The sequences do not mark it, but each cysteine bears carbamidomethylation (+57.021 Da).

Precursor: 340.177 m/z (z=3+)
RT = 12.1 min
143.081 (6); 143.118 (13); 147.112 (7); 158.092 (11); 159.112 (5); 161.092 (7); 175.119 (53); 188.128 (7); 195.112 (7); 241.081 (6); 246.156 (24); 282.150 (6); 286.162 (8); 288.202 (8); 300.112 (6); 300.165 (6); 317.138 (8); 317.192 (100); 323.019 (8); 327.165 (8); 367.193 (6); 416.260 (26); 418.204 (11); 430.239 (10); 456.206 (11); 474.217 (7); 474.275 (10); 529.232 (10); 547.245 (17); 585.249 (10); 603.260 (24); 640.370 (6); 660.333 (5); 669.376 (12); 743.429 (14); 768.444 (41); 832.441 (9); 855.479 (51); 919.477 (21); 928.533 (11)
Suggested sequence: KSEEEVAAR (prob. 0.99)
Mods: none; Molecular formula: C41H71N13O17; Cleavages seen: 5 of 8; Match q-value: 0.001; From protein: Lactotransferrin (LTF, P02788); Protein's organism: Homo sapiens; Neutral mass: 1017.509 Da
Fragment matches:
* 143.08 = int. AA
* 158.09 = y1-NH3
* 175.12 = y1
* 246.16 = y2
* 300.17 = y3-NH3
* 317.19 = y3
* 327.17 = b3-H2O
* 416.26 = y4
* 456.21 = b4-H2O
* 474.22 = b4
* 585.25 = b5-H2O
* 603.26 = b5

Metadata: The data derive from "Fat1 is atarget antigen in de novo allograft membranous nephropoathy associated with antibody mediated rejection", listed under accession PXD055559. This sample is of Homo sapiens origin. Conditions of this sample: material: kidney allograft glomeruli (laser-microdissected, FFPE). Digestion was done with trypsin. The instrument in this experiment was Q Exactive.